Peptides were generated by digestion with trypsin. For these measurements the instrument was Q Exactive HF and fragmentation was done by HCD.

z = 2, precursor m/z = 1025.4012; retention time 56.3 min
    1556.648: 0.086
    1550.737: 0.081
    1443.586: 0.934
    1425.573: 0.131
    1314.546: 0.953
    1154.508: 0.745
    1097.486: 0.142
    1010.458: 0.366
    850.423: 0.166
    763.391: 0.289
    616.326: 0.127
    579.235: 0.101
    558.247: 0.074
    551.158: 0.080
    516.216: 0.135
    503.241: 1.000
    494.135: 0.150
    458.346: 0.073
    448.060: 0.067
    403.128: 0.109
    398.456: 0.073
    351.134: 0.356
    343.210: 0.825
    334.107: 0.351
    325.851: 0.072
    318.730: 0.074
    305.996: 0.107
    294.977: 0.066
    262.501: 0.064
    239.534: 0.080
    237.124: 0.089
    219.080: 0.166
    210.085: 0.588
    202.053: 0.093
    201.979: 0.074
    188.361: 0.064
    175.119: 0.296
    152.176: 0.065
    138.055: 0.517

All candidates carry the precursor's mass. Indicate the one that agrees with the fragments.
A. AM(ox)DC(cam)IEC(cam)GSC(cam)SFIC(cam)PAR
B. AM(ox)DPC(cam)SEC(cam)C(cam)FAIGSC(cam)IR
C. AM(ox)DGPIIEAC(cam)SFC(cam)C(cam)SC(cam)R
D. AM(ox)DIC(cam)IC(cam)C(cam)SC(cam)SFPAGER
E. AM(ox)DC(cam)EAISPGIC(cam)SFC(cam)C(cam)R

It is A, AM(ox)DC(cam)IEC(cam)GSC(cam)SFIC(cam)PAR.

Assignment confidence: confident
Peak annotations: 175.119 y1 | 343.210 y3 | 503.241 y4 | 616.326 y5 | 763.391 y6 | 850.423 y7 | 1010.458 y8 | 1097.486 y9 | 1154.508 y10 | 1314.546 y11 | 1443.586 y12 | 1556.648 y13 | 219.080 b2 | 334.107 b3 | 494.135 b4 | 1425.573 y12-H2O